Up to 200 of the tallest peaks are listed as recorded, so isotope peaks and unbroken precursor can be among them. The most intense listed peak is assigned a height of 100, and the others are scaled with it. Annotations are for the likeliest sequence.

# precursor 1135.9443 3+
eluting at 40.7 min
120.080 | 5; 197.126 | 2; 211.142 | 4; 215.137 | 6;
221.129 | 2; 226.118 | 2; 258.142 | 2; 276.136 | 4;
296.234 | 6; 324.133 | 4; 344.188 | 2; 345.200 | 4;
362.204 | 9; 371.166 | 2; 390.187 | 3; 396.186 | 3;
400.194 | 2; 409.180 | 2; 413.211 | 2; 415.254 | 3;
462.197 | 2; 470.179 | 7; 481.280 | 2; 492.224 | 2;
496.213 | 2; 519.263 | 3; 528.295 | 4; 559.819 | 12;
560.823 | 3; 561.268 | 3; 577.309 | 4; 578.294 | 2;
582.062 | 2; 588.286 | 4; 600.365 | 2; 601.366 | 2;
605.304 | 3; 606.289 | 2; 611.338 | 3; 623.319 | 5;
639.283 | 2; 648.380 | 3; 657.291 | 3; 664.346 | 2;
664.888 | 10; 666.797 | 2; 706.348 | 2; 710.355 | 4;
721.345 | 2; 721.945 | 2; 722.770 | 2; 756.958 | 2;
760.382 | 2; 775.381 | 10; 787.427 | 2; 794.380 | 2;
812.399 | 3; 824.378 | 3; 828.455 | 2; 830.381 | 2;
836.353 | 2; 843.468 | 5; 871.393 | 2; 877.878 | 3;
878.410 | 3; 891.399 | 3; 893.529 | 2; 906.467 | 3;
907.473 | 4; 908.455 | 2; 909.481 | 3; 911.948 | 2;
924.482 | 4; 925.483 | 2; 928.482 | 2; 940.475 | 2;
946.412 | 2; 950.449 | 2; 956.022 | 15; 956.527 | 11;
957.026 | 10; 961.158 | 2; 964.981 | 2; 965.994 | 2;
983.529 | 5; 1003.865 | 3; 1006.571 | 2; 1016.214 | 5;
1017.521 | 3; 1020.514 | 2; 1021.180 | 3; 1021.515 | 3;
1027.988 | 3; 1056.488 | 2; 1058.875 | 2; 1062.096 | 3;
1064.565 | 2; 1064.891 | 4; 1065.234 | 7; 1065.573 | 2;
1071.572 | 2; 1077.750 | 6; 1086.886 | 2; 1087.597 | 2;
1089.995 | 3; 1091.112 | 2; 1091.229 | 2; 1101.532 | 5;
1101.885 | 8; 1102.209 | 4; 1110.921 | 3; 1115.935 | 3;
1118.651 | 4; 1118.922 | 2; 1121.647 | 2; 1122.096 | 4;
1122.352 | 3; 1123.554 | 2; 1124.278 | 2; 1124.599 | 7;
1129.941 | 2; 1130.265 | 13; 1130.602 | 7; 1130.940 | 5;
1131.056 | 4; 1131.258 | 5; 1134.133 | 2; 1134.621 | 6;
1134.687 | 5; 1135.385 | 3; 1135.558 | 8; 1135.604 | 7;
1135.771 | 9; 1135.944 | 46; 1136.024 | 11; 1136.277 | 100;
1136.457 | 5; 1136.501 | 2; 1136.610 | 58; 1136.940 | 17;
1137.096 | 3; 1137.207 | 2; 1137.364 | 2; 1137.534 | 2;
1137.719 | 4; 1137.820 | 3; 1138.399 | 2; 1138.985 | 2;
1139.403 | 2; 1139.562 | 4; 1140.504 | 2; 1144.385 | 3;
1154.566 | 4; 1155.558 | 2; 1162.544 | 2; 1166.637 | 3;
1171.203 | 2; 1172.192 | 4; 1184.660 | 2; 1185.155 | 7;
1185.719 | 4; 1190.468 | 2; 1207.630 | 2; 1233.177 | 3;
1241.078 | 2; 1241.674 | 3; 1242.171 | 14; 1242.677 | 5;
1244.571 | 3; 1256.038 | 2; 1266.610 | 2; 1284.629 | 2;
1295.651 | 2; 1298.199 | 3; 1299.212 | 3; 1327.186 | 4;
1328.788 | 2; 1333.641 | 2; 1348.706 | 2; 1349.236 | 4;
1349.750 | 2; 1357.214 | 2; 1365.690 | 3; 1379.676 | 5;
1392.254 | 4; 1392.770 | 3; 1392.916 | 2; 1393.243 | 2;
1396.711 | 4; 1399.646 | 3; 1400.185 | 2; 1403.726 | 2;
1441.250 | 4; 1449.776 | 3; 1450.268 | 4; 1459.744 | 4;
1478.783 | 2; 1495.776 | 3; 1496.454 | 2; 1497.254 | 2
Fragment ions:
120.080 imm F
197.126 b2-H2O+
215.137 b2+
226.118 internal-PGA
258.142 internal-SGL
362.204 b3+
559.819 y11++
600.365 y6+
605.304 b5-H2O+
606.289 b5-NH3+
623.319 b5+
664.888 y13++
710.355 b6+
756.958 y15++
794.380 b7-NH3+
893.529 y8+
906.467 b8-H2O+
907.473 b8-NH3+
924.482 b8+
925.483 b8+ isotope
956.022 y19++
956.527 y19++ isotope
957.026 y19++ 2nd isotope
1020.514 b9-H2O+
1021.515 b9-H2O+ isotope
1062.096 y21++
1064.565 y31+++
1064.891 y31+++ isotope
1065.234 y31+++ 2nd isotope
1065.573 y31+++ 3rd isotope
1118.651 y11+
1129.941 parent-H2O+++
1130.265 parent-NH3+++
1130.602 parent-NH3+++ isotope
1130.940 parent-NH3+++ 2nd isotope
1134.133 y23++
1135.944 parent+++
1136.277 parent+++ isotope
1136.610 parent+++ 2nd isotope
1136.940 parent+++ 3rd isotope
1139.562 b10+
1184.660 y24++
1233.177 y25-NH3++
1241.674 y25++
1266.610 b12-NH3+
1298.199 y26++
1328.788 y13+
1379.676 b13-NH3+
1392.254 y28++
1396.711 b13+
1403.726 b27++
1495.776 b14+
Top candidate: LTFFNSTLNTSGLVPEGDALPIPGAHRPGVVTK [90%]
Theoretical neutral mass: 3404.8092 Da
Error: +0.5 ppm
Bonds covered: 16 of 32
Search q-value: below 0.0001
Source protein: Cytosolic 10-formyltetrahydrofolate dehydrogenase (ALDH1L1, O75891)
Taxon: Homo sapiens

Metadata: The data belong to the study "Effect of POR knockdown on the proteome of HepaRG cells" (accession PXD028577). The biological material was derived from Homo sapiens. Sample details: strain: HepaRG; material: differentiated HepaRG cells. The sample was digested using trypsin. The measurements were made on 6550 iFunnel Q-TOF LC/MS.